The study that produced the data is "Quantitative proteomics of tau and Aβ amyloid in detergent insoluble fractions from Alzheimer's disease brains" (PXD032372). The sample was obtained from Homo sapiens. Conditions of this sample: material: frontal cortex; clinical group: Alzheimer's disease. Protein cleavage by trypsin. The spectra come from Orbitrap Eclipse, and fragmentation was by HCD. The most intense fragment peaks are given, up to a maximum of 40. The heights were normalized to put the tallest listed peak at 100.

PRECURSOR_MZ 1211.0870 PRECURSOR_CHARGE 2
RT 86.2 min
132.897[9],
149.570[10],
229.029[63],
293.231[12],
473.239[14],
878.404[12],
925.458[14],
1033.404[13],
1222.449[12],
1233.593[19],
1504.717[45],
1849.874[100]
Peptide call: GVSASAVPFTPSSPLLSC(+57.02)SQEGSR (60%)
Neutral mass: 2420.159 Da
Ions assigned: b6 = 473.239, y17++ = 925.458, y11 = 1233.593, y14 = 1504.717, y17 = 1849.874